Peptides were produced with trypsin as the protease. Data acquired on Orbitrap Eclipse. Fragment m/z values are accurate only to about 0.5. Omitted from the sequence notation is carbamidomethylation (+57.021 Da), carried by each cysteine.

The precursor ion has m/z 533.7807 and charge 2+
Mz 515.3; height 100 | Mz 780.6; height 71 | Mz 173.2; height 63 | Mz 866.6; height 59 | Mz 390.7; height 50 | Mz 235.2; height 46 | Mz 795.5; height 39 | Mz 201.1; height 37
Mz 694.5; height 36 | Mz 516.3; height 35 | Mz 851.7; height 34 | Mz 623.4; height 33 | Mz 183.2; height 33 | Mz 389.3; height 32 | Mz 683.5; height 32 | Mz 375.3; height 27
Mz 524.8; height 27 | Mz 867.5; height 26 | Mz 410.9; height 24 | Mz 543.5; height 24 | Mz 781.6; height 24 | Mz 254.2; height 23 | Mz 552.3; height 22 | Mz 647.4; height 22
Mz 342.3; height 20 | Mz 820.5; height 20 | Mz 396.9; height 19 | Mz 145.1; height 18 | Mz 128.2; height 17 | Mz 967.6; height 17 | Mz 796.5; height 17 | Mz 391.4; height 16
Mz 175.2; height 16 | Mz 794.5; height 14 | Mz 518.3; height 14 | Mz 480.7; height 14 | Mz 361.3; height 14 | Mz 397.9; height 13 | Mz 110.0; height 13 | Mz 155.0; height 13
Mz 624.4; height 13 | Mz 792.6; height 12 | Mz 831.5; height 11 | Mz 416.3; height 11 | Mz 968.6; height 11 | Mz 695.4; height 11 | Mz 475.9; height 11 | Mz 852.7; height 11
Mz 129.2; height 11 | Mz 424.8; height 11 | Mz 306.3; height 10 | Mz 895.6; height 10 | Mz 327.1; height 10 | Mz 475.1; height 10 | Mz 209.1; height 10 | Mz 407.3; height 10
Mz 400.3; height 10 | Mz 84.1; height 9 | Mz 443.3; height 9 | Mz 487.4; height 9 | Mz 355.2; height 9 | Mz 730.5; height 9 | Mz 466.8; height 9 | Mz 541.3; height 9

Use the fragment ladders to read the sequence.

Precursor record: m/z 533.7807 | charge 2+ | neutral mass 1065.547 Da.

From the C-terminus, the y series, with water plus one proton (19.018) as its origin:
y 389.3: +370.3 = a stretch that the mass alone does not identify
y 552.3: +163.0 = Y
y 623.4: +71.1 = A
y 694.5: +71.1 = A
y 795.5: +101.0 = T
y 866.6: +71.1 = A
y 967.6: +101.0 = T
From: last y ion; to: whole peptide (MH+); difference: 99.0 = V

b-ion ladder, read starting at the N-terminus, from a single proton (1.007):
b2 201.1: +200.1 = a gap that fits A + E, or L/I + S, or T + V (order open)
b 515.3: +314.2 = a gap that fits K/Q + W (order open)
b 792.6: +277.3 = a gap that fits N + Y (order open)
MH+ minus water minus the last b ion: 255.9 = perhaps K/Q + K/Q

From b 792.6, y 389.3 and the neutral mass: 114.3 = N

Partial sequence: VTATAAYN(255.9 Da).

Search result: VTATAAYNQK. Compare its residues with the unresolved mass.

The gap of 255.9 is QK, calculated 256.154.
Peptide mass: 1065.545 Da (calculated).

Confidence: confident
Peak assignments:
| m/z | ion |
|---|---|
| 389.3 | y(3) +NQK |
| 552.3 | y(4) +Y |
| 623.4 | y(5) +A |
| 694.5 | y(6) +A |
| 795.5 | y(7) +T |
| 866.6 | y(8) +A |
| 967.6 | y(9) +T |
| 201.1 | b(2) +VT |
| 515.3 | b(6) |
| 792.6 | b(8) +YN |
| 183.2 | b(2)-H2O |
| 254.2 | b(3)-H2O |
| 355.2 | b(4)-H2O |
| 173.2 | a(2) |
| 416.3 | a(5) |
| 487.4 | a(6) |
| 524.8 | prec-H2O++ |
| 516.3 | b(6) M+1 |
| 624.4 | y(5) M+1 |
| 695.4 | y(6) M+1 |
| 796.5 | y(7) M+1 |
| 867.5 | y(8) M+1 |
| 968.6 | y(9) M+1 |